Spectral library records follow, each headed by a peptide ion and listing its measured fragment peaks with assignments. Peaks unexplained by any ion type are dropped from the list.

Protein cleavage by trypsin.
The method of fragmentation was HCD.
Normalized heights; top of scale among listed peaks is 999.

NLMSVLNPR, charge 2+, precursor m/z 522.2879
> 104.053[141] [immonium M]
> 159.113[35] [int(SV-CO)]
> 175.119[78] [y1]
> 187.108[36] [int(SV)]
> 200.140[999] [a2]
> 211.108[28] [b2-NH3]
> 219.080[33] [int(MS)]
> 228.135[274] [b2]
> 255.146[181] [y2-NH3]
> 272.172[140] [y2]
> 300.137[96] [int(MSV-H2O)]
> 318.148[35] [int(MSV)]
> 342.148[52] [b3-NH3]
> 359.175[73] [b3]
> 369.189[77] [y3-NH3]
> 386.215[64] [y3]
> 499.299[235] [y4]
> 598.368[162] [y5]
> 685.400[799] [y6]
> 798.433[47] [y7-H2O]
> 816.440[998] [y7]
How sure: almost certain

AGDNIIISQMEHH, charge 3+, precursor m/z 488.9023
> 101.071[334] [a2]
> 102.055[90] [immonium E]
> 110.071[999] [immonium H]
> 129.066[158] [b2]
> 156.077[280] [y1]
> 275.125[231] [y2-H2O]
> 287.099[127] [int(GDN)]
> 293.136[130] [y2]
> 358.134[127] [b4]
> 443.226[88] [a5]
> 471.220[193] [b5]
> 553.218[122] [y4]
> 768.311[399] [y6]
> 881.396[244] [y7]
> 994.481[98] [y8]
How sure: almost certain

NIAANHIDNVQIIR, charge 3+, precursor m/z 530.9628
> 101.071[138] [immonium Q]
> 110.071[926] [immonium H]
> 175.119[603] [y1]
> 200.140[999] [a2]
> 228.135[171] [b2]
> 288.203[171] [y2]
> 394.184[144] [int(AANH)]
> 401.287[139] [y3]
> 529.346[181] [y4]
> 554.318[168] [y9++]
> 682.379[191] [y12++]
> 742.462[178] [y6]
> 857.485[532] [y7]
> 970.568[438] [y8]
How sure: almost certain

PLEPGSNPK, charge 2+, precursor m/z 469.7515
> 102.055[92] [immonium E]
> 129.102[390] [y1-H2O]
> 130.086[183] [y1-NH3]
> 147.113[232] [y1]
> 183.149[983] [a2]
> 211.144[578] [b2]
> 226.155[84] [y2-H2O]
> 244.166[248] [y2]
> 340.187[189] [b3]
> 356.157[223] [int(PGSN)]
> 502.262[89] [y5]
> 599.312[999] [y6]
> 710.347[249] [y7-H2O]
> 728.358[252] [y7]
> 841.442[202] [y8]
How sure: almost certain